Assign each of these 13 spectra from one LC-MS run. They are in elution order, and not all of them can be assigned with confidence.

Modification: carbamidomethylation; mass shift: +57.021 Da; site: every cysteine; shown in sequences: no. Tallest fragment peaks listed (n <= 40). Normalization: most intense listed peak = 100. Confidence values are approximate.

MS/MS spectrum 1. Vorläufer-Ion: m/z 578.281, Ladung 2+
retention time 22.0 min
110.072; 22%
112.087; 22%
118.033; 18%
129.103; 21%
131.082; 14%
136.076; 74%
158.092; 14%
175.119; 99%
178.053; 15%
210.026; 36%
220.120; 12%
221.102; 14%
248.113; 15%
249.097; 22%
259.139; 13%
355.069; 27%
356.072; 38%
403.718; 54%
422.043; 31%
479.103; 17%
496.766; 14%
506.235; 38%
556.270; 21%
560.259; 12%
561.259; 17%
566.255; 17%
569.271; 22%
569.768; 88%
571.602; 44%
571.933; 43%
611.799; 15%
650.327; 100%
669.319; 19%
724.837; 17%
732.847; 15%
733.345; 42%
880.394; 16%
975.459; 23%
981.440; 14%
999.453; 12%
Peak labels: 112.087 -> imm(R-NH3) | 136.076 -> imm(Y) | 158.092 -> y1-NH3 | 175.119 -> y1 | 259.139 -> y2-NH3 | 403.718 -> y7(2+) | 506.235 -> b4 | 569.271 -> precursor-H2O(2+) | 569.768 -> precursor-NH3(2+) | 650.327 -> y6 | 880.394 -> b8 | 975.459 -> y9-NH3 | 981.440 -> b9
Candidate sequences:
* YGERPGGYTR	probable
Monoisotopic mass: 1154.5469 Da; Share of listed intensity explained: 49%; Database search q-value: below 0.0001; Order taken from the database: Y1-E3, P5-Y8

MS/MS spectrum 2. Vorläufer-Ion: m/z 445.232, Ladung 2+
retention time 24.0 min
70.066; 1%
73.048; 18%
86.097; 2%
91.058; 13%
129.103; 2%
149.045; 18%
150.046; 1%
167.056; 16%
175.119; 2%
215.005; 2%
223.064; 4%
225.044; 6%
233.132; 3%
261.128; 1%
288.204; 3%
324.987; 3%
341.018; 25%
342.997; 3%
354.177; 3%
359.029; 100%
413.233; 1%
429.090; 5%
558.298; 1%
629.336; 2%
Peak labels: 70.066 -> imm(P) | 86.097 -> imm(L/I) | 175.119 -> y1 | 233.132 -> a2 | 261.128 -> b2 | 413.233 -> precursor-CH4SO(2+) | 558.298 -> y5 | 629.336 -> y6
Candidate sequences:
* M(ox)LANPATR	probable
Monoisotopic mass: 888.4487 Da; Share of listed intensity explained: 6%; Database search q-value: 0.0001; Order taken from the database: M1-L2, N4-T7

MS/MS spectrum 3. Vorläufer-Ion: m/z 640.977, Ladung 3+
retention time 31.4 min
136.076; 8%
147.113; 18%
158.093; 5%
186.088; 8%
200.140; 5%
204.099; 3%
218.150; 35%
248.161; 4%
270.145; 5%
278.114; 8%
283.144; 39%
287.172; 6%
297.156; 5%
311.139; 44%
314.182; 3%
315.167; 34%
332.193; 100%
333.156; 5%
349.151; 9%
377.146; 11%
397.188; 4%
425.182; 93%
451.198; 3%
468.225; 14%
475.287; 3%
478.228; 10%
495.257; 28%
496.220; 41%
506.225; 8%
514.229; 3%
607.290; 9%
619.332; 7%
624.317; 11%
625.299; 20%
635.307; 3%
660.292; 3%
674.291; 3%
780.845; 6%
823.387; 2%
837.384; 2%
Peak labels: 147.113 -> y1 | 248.161 -> y2 | 475.287 -> y5 | 635.307 -> precursor-NH3(3+) | 674.291 -> b11(2+) | 780.845 -> b14(2+) | 837.384 -> b15(2+)
Candidate sequences:
* RLFNSSCGQCHVGGITK	probable
Monoisotopic mass: 1919.9094 Da; Share of listed intensity explained: 6%; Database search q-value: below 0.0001; Order taken from the database: R1-H11

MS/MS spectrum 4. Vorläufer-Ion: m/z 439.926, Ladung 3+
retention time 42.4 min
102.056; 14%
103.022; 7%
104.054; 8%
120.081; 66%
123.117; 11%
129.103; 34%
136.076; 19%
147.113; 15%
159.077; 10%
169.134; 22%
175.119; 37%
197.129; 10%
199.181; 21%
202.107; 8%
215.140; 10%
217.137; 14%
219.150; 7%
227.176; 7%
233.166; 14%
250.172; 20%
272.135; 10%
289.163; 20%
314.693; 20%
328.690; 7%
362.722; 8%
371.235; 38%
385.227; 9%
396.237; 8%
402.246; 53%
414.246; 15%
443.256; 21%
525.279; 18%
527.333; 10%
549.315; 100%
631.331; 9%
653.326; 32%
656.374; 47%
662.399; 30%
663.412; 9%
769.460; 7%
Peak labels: 102.056 -> imm(E) | 120.081 -> imm(F) | 175.119 -> y1 | 272.135 -> y2-NH3 | 289.163 -> y2 | 328.690 -> b5(2+) | 396.237 -> b3-H2O | 402.246 -> y3 | 414.246 -> b3 | 527.333 -> b4 | 549.315 -> y4 | 656.374 -> b5 | 662.399 -> y5 | 769.460 -> b6
Candidate sequences:
* RKELEIFLNR	confident
Monoisotopic mass: 1316.7565 Da; Share of listed intensity explained: 51%; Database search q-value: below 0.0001; Order taken from the database: R1-E3

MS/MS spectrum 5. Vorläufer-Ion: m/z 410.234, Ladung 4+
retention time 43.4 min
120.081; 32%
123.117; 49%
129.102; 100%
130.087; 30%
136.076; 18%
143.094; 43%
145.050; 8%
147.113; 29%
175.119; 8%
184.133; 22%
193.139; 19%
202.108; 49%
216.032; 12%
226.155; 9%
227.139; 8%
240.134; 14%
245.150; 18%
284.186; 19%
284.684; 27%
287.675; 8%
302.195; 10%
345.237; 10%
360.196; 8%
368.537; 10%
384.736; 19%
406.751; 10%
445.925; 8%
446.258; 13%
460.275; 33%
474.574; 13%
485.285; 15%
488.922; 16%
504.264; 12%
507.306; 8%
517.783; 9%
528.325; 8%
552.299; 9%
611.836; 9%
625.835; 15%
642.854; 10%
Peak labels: 120.081 -> imm(F) | 129.102 -> y1-H2O | 130.087 -> y1-NH3 | 147.113 -> y1 | 226.155 -> b2 | 360.196 -> b6(2+) | 368.537 -> b9(3+) | 460.275 -> y7(2+) | 507.306 -> int. KQIH | 517.783 -> y8(2+) | 552.299 -> b9(2+) | 625.835 -> b10(2+) | 642.854 -> y10(2+)
Candidate sequences:
* PKQIHDIRDFLQK	confident
Monoisotopic mass: 1636.9049 Da; Share of listed intensity explained: 40%; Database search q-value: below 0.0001; Order taken from the database: P1-K2, I4-H5, I7-D9, L11-Q12

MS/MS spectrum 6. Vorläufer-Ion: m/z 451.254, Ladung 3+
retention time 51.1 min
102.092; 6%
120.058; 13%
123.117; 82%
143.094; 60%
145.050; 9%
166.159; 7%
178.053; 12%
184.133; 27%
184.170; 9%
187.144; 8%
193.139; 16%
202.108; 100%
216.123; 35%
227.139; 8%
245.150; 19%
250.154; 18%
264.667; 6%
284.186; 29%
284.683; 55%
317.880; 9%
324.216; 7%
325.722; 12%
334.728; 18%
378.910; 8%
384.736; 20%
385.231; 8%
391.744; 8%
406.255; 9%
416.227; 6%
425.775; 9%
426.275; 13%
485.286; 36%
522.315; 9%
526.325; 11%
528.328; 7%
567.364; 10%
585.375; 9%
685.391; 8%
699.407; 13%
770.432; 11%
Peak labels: 187.144 -> a2 | 522.315 -> y4 | 770.432 -> y6
Candidate sequences:
* ITGPGGVFTPHLR	possible

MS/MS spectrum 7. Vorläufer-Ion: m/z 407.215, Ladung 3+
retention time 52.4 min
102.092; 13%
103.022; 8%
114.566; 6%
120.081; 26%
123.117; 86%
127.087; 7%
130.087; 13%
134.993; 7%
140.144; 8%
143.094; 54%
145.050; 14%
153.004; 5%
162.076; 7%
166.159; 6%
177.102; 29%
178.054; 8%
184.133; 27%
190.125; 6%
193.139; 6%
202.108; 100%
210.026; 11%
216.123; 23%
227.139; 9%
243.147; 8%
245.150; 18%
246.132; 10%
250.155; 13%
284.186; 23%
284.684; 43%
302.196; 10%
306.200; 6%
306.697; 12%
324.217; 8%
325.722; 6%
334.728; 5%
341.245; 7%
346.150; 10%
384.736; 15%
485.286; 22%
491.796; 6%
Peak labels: 120.081 -> imm(F) | 130.087 -> y1-NH3 | 177.102 -> a2
Candidate sequences:
* GFGPTMVHFVK	possible
* QRMEERELK as its M+1 isotope	unlikely
Another sequence also explains some of the peaks.

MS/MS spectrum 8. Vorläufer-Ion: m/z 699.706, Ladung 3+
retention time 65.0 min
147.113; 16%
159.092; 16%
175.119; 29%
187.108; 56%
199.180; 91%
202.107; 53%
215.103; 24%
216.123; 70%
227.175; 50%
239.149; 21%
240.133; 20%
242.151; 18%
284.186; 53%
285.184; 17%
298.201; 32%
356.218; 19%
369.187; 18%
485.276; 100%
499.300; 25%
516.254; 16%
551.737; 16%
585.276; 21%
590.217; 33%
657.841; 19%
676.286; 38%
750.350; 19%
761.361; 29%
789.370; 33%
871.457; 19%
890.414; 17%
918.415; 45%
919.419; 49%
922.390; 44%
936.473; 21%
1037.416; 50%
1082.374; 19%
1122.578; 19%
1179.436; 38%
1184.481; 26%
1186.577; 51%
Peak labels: 147.113 -> y1 | 159.092 -> imm(W) | 199.180 -> a2 | 227.175 -> b2 | 356.218 -> b3 | 485.276 -> y5 | 585.276 -> y12-NH3(2+) | 657.841 -> y13(2+) | 871.457 -> y16(2+) | 919.419 -> y9 | 1122.578 -> y12-CH4SO | 1186.577 -> y12
Candidate sequences:
* LLEWLQKPVASAM(ox)EPPGSK	probable
Monoisotopic mass: 2096.0976 Da; Share of listed intensity explained: 35%; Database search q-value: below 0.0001; Order taken from the database: W4-Q6, P8-A10, S11-E14, P15-S18

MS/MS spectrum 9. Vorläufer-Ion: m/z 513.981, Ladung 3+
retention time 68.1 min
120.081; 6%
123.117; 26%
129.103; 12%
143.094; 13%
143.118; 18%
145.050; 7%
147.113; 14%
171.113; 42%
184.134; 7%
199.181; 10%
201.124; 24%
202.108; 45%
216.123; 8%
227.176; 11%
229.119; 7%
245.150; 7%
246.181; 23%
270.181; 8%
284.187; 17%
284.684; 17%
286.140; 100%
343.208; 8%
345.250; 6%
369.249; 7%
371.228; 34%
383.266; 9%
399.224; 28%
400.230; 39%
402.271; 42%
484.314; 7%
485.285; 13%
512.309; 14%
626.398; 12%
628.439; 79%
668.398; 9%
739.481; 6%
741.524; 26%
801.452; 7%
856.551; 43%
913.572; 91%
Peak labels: 120.081 -> imm(F) | 343.208 -> y3 | 400.230 -> y4 | 626.398 -> y6 | 739.481 -> y7 | 801.452 -> b7
Candidate sequences:
* VKTFEPVLLLGPAR	probable
Monoisotopic mass: 1538.9184 Da; Share of listed intensity explained: 9%; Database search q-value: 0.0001; Order taken from the database: V1-V7, P12-R14

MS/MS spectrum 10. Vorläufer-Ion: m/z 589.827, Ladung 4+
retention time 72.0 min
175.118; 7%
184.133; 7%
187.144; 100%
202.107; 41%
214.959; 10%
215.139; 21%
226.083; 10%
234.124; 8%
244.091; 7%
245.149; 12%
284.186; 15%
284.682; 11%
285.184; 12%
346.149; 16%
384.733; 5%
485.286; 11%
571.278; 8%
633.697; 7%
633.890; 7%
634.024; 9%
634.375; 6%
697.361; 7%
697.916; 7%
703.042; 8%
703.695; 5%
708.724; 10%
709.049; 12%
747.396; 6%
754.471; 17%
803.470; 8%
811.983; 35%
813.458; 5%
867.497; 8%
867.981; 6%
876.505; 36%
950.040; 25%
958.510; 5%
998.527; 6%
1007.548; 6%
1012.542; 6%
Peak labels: 187.144 -> a2 | 215.139 -> b2 | 226.083 -> int. EN-H2O | 244.091 -> int. EN | 633.697 -> y15(3+) | 754.471 -> y12(2+) | 803.470 -> y13-NH3(2+) | 811.983 -> y13(2+) | 867.497 -> y7-NH3 | 876.505 -> y14(2+) | 950.040 -> y15(2+)
Candidate sequences:
* TIENFEDLQLRLPERIIEK	probable
Monoisotopic mass: 2355.2798 Da; Share of listed intensity explained: 50%; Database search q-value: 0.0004; Order taken from the database: T1-I2, E3-N4, L8-K19

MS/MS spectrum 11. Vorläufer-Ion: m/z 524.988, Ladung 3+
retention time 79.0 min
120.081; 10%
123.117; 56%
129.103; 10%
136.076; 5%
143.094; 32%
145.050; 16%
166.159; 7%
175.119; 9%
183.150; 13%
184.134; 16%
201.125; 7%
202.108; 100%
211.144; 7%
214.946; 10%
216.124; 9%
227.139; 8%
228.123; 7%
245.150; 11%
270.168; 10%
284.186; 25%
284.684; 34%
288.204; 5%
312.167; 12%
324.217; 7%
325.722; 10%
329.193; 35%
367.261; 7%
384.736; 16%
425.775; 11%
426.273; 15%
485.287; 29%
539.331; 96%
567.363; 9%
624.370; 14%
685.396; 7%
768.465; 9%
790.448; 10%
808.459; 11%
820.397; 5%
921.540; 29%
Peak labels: 175.119 -> y1 | 270.168 -> y5(2+) | 312.167 -> y3-NH3 | 329.193 -> y3 | 539.331 -> y5 | 624.370 -> b6 | 790.448 -> b8-H2O | 808.459 -> b8 | 921.540 -> b9
Candidate sequences:
* KPGDLIPSLIPIPGR	probable
Monoisotopic mass: 1571.9399 Da; Share of listed intensity explained: 30%; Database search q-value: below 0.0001; Order taken from the database: K1-I6, P7-S8, P11-I12, P13-G14

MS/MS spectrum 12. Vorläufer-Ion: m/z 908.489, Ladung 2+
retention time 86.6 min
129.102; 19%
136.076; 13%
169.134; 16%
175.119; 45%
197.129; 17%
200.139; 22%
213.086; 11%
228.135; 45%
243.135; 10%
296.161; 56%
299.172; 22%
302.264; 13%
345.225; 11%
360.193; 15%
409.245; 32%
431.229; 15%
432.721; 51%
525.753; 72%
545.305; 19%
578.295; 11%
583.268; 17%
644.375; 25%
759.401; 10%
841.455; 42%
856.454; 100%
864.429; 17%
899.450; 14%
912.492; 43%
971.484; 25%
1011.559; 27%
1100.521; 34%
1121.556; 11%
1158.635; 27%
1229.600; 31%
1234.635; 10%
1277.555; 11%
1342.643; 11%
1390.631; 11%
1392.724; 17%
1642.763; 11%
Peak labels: 136.076 -> imm(Y) | 175.119 -> y1 | 200.139 -> a2 | 228.135 -> b2 | 360.193 -> int. PVY | 431.229 -> int. PVYA | 578.295 -> int. PVYAF | 841.455 -> y7 | 912.492 -> y8 | 1011.559 -> y9 | 1158.635 -> y10 | 1392.724 -> y12
Candidate sequences:
* NLPVYAFVAPLEQAQR	probable
Monoisotopic mass: 1814.9679 Da; Share of listed intensity explained: 32%; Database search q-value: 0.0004; Order taken from the database: N1-L2, P3-V4, Y5-A6, P10-Q15
Likely interfering peptide: LNAFGLKFDDLM(ox)IEEDPDVAEAVR, charge 3, m/z 908.45; its peaks: 299.172 -> b3 | 345.225 -> y3 | 545.305 -> y5 | 644.375 -> y6 | 759.401 -> y7 | 856.454 -> y8 | 971.484 -> y9 | 1100.521 -> y10

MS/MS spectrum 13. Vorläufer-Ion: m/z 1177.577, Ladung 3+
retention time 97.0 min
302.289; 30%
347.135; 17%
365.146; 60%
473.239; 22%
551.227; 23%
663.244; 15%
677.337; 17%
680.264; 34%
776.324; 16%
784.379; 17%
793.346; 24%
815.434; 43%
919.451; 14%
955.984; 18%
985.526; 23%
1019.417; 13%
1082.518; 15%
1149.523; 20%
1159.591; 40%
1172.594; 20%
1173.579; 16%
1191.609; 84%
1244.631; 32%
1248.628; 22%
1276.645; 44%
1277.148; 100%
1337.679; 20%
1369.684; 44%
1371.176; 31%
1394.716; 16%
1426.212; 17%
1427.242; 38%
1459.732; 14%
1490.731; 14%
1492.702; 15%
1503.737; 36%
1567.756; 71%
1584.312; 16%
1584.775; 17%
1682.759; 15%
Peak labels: 347.135 -> b3-H2O | 365.146 -> b3 | 473.239 -> int. PLFD | 551.227 -> b4 | 663.244 -> b5-NH3 | 677.337 -> y5 | 680.264 -> b5 | 776.324 -> b6-NH3 | 784.379 -> y13(2+) | 793.346 -> b6 | 919.451 -> y7 | 1019.417 -> b8-NH3 | 1082.518 -> y8 | 1149.523 -> b9 | 1159.591 -> y20-CH4SO(2+) | 1191.609 -> y20(2+) | 1276.645 -> y22(2+) | 1277.148 -> y22(2+) iso1 | 1337.679 -> y23-CH4SO(2+) | 1369.684 -> y23(2+) | 1371.176 -> b23(2+) | 1426.212 -> y24(2+) | 1490.731 -> y25(2+) | 1567.756 -> y13 | 1682.759 -> y14
Candidate sequences:
* NSYWELWGLPLFDVKDPAAVM(ox)YELAECR(me)K	probable
* NSYWELWGLPLFDVKDPAAVM(ox)YELAECRK(me)	unlikely
Same sequence; the site is what is uncertain.
Monoisotopic mass: 3529.7050 Da; Share of listed intensity explained: 69%; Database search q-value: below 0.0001; Order taken from the database: N1-Y3, G8-L9, P10-K15, P17-M21, A25-K29

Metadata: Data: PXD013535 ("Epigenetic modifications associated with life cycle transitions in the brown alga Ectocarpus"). Biological source: Ectocarpus siliculosus. The sample: strain: Ec32; material: histones from isolated nuclei; extract: acid-extracted histones, SDS-PAGE gel band, protease digest. The enzyme used for digestion was trypsin. Acquisition: HCD on Q Exactive HF-X.